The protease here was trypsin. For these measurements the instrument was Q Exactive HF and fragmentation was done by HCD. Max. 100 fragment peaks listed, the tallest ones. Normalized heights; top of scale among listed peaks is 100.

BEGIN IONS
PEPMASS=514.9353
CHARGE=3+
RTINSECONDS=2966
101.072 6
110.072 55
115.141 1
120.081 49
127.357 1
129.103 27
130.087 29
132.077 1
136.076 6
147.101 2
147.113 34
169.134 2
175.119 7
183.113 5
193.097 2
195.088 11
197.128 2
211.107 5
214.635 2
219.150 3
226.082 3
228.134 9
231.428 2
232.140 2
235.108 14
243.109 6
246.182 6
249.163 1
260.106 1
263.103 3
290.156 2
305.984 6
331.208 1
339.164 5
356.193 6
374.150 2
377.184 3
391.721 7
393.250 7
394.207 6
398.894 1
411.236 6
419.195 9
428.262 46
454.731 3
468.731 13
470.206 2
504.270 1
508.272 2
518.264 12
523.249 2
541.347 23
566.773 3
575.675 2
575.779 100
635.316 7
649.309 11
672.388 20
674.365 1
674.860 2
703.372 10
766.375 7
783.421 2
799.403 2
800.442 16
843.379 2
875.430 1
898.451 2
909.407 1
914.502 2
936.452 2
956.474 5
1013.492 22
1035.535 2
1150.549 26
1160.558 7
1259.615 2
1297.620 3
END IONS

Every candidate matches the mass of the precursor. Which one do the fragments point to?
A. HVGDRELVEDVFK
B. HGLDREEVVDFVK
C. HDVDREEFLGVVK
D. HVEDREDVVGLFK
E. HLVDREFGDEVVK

HGLDREEVVDFVK, labeled B.

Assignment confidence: 99%
Marked peaks:
y1 147.113
y2 246.182
y3 393.250
y3 2+ 197.128
y4 508.272
y11 2+ 674.860
y12 2+ 703.372
b2 195.088
b5 2+ 290.156
b7 2+ 419.195
b8 936.452
b8 2+ 468.731
b9 2+ 518.264
b10 1150.549
b10 2+ 575.779
b11 1297.620
b11 2+ 649.309
y1-H2O 129.103
y1-NH3 130.087
b10-H2O 2+ 566.773
internal DF-CO 235.108
internal DF 263.103
Imm-H 110.072
Imm-F 120.081
Further peaks fit a co-eluting peptide: LNQMLPVGR [z=2] - y1 175.119, b2 228.134, y2 232.140, y3 331.208, b3 356.193, y4 428.262, y5 541.347, y6 672.388, y7 800.442